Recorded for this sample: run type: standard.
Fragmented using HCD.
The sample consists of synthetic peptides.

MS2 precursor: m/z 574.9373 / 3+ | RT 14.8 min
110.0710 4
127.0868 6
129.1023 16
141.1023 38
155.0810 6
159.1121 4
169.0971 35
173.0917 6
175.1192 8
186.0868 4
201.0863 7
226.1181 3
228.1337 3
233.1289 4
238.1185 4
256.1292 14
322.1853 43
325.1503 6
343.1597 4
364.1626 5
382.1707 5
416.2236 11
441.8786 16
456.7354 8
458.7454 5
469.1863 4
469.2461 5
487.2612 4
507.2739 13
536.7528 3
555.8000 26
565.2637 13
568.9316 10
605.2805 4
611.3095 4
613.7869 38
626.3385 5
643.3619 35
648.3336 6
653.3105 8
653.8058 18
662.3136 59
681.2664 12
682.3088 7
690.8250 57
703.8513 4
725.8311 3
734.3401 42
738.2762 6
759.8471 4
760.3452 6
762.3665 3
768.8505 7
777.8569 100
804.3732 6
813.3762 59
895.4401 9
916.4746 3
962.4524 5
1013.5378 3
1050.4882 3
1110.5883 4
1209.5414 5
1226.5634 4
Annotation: y1 at 175.1192; y4 at 416.2236; y6 at 643.3619; y6++ at 322.1853; y9++ at 456.7354; y10++ at 536.7528; y11++ at 565.2637; y12 at 1226.5634; y12++ at 613.7869; y13++ at 662.3136; y14++ at 690.8250; y15++ at 734.3401; y16++ at 777.8569; y17++ at 813.3762; b2 at 169.0971; b3 at 256.1292; b4 at 343.1597; y6-NH3 at 626.3385; y9-NH3 at 895.4401; y12-NH3 at 1209.5414; y12-NH3++ at 605.2805; y13-H2O++ at 653.3105; y13-NH3++ at 653.8058; y14-NH3++ at 682.3088; y15-NH3++ at 725.8311; y16-H2O++ at 768.8505; y17-H2O++ at 804.3732; b3-H2O at 238.1185; b4-H2O at 325.1503; b5-H2O at 382.1707; a2 at 141.1023; a3 at 228.1337; p-H2O+++ at 568.9316; internal GP-CO at 127.0868; internal GP at 155.0810; internal PGC(+57.02)PG at 469.1863
Possible peptides:
1. PASSGPPGC(+57.02)PGDARPSGR (firm)
PTMs: carbamidomethylation on C9
Intensity explained: 79%